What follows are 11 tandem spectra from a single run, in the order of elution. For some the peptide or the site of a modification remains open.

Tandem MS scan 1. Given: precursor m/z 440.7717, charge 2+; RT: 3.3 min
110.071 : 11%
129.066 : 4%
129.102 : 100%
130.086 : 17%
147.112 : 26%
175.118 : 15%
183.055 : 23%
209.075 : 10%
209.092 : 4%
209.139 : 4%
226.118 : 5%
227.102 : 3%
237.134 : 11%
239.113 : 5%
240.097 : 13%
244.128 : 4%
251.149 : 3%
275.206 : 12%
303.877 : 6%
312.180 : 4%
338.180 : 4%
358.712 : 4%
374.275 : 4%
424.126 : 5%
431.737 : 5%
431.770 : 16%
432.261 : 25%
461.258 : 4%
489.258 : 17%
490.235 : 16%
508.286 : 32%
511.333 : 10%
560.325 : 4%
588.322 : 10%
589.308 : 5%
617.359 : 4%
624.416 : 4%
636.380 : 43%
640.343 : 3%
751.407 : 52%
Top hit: QQIHVKK
Confidence: strong
Annotation: y1-H2O 129.10; y1 147.11; parent-NH3++ 432.26; b4-H2O 489.26; y1-NH3 130.09; b4-NH3 490.24; b2-NH3 240.10; y2 275.21; Imm-H 110.07; y4 511.33; b5-H2O 588.32; b2-H2O 239.11; b5-NH3 589.31; y5 624.42; b6-H2O++ 358.71; y3 374.28

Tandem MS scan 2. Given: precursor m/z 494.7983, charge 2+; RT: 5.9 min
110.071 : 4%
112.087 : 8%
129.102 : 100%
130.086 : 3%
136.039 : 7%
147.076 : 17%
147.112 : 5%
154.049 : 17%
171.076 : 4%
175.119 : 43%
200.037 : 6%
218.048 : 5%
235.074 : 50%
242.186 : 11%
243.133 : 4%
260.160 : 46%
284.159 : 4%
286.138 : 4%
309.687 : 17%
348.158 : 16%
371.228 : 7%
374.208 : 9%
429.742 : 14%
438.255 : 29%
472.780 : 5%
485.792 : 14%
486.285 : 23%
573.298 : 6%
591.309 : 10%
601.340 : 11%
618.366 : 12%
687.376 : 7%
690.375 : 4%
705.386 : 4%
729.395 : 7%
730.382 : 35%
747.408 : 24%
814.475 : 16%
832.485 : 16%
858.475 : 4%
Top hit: LKESTVRR
Confidence: moderate
Annotation: y1 175.12; y6-NH3 730.38; y7++ 438.26; y6 747.41; parent-NH3++ 486.29; y5++ 309.69; b7 814.48; parent-H2O++ 485.79; y7-NH3++ 429.74; y5 618.37; y5-NH3 601.34; b2 242.19; y6++ 374.21; Imm-R-NH3 112.09; b3 371.23; y6-H2O 729.40; y7-NH3 858.48

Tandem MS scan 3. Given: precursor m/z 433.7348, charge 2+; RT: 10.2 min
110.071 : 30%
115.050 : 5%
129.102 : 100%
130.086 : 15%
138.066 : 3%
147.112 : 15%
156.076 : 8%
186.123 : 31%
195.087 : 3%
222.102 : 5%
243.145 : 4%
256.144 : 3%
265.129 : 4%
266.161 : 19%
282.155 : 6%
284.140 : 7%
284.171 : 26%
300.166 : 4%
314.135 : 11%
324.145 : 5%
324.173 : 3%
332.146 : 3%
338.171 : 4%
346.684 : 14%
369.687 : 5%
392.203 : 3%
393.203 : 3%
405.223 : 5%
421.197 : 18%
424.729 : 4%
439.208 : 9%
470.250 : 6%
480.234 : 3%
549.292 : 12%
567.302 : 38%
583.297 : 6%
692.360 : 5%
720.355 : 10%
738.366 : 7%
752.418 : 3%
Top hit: unassigned

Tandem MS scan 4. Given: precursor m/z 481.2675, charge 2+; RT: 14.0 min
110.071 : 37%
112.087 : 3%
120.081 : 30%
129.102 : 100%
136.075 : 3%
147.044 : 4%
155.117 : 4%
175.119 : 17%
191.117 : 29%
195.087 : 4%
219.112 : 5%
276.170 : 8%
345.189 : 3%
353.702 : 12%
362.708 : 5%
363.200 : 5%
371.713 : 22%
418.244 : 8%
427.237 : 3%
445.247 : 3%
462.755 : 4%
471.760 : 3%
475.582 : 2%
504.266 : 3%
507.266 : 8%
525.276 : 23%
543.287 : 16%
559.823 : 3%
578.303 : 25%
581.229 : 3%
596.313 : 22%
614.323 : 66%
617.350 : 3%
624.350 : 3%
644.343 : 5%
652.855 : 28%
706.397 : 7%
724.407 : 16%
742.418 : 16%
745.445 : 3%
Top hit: no peptide assigned

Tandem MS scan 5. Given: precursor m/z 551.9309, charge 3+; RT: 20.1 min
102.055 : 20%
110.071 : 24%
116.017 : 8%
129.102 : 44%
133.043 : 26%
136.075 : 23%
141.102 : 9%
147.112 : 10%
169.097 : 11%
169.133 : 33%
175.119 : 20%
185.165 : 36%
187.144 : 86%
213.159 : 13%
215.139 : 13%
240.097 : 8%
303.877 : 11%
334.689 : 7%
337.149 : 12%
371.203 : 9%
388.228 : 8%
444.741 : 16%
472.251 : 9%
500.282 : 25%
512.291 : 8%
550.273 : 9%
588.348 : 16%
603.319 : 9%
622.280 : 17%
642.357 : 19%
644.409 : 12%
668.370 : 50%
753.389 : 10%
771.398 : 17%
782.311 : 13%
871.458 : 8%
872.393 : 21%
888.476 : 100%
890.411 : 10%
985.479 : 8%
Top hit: no confident match

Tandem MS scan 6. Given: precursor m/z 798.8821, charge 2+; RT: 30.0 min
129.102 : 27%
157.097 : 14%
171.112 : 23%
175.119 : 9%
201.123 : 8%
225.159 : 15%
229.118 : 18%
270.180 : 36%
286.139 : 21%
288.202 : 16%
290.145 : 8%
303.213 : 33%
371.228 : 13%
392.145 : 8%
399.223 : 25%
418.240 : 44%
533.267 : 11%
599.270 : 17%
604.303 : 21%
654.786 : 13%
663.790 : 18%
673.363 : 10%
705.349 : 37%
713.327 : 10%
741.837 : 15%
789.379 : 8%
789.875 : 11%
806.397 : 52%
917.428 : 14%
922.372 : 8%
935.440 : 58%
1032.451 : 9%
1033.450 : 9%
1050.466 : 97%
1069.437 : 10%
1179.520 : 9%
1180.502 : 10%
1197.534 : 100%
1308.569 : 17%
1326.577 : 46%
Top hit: no peptide assigned
Some peaks fit a peptide that may have been co-isolated: LGVEFDETTADDRK (2+), giving b2 171.11; b3 270.18; y2 303.21; b4 399.22; y3 418.24; y4 533.27; y5 604.30; y6 705.35; y7 806.40; y8 935.44; y9 1050.47; y10 1197.53; y11 1326.58

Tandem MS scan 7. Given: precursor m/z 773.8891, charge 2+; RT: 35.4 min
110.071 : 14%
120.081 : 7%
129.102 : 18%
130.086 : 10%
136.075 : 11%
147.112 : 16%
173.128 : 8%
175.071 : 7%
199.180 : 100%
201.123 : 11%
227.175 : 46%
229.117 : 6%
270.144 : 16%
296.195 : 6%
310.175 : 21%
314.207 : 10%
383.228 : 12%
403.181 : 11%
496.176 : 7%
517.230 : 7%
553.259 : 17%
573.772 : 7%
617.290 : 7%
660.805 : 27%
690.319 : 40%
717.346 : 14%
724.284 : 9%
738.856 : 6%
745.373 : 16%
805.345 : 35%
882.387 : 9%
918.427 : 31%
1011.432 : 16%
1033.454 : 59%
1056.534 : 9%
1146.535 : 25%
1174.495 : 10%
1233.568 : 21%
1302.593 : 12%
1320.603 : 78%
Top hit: none found

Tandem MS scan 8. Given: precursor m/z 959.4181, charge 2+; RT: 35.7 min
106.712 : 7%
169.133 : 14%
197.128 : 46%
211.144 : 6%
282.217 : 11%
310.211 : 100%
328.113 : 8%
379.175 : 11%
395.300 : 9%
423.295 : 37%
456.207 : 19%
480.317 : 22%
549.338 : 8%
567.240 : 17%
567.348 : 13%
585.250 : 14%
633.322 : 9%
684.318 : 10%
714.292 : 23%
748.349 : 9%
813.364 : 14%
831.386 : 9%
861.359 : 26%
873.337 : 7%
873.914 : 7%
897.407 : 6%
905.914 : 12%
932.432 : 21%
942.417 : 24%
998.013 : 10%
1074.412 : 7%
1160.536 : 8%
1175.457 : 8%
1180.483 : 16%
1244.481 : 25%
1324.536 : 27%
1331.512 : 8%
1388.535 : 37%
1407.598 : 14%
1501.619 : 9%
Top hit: unassigned

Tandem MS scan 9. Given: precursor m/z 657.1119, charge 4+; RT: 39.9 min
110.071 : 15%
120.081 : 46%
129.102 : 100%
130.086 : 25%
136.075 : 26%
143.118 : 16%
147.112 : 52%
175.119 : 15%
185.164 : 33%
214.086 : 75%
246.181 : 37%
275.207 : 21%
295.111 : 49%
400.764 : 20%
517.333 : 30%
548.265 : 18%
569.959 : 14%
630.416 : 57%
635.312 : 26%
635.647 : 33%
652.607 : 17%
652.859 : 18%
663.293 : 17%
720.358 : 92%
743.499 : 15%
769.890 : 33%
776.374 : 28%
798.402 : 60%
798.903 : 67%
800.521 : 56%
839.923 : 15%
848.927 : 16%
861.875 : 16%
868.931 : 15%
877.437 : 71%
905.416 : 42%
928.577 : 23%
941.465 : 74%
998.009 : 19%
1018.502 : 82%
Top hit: unidentified
Some peaks fit a peptide that may have been co-isolated: FM(ox)IELDGTENK (2+), giving y1 147.11; b2 295.11; y5 548.27; y6 663.29; y7 776.37; y8 905.42; y9 1018.50

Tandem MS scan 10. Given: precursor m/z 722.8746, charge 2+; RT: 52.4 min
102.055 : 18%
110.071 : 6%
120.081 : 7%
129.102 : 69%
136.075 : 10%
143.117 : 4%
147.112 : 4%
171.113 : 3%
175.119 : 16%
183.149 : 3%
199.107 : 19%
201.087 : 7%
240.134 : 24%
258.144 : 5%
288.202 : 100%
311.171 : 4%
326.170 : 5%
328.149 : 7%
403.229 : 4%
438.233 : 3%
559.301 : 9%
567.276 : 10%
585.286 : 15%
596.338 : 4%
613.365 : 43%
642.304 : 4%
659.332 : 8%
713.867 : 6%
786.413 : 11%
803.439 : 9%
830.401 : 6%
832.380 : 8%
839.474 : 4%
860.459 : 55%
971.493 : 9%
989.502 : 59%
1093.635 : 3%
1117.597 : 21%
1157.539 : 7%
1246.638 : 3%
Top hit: no reliable match

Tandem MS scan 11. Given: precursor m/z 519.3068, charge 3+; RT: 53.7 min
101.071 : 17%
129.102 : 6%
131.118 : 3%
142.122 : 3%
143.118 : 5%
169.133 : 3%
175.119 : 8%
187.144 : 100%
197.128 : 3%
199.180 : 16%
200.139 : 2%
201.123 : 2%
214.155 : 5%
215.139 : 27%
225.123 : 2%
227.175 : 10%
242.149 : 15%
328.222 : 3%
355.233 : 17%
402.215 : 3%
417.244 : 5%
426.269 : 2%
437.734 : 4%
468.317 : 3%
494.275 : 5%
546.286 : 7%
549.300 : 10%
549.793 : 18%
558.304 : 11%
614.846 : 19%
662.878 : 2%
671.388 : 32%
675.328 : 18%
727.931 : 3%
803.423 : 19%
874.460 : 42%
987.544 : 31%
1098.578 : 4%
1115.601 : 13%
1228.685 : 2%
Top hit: unidentified

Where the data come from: Organism(s): Homo sapiens. Enzyme used for proteolysis: trypsin. The mass spectrometer used was Q Exactive, with HCD as the fragmentation method.